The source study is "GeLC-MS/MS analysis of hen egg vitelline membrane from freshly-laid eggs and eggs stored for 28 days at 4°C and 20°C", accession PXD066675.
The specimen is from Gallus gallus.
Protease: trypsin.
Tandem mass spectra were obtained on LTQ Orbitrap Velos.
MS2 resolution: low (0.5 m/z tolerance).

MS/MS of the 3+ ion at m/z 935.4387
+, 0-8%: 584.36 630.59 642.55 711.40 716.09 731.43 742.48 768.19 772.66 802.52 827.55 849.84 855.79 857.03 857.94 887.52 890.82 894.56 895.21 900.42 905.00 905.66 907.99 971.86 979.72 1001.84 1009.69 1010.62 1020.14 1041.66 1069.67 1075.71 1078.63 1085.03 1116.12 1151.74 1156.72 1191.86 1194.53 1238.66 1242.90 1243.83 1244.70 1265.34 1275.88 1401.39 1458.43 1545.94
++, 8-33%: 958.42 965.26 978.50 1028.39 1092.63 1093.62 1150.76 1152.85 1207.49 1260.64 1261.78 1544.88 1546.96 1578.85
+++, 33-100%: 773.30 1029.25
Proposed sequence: EVDYLETQNPAPPC[Carbamidomethyl]VEVDEVLMEK (0.60)
Assigned peaks:
y_13^2+ 773.30
b_18^2+ 1029.25
b_11 1260.64
b_11 isotope 1261.78
y_18^2+ 1028.39
b_9 1092.63
b_8 978.50
y_13 1544.88
y_13 isotope 1545.94
y_15^2+ 857.03
b_22^2+ 1265.34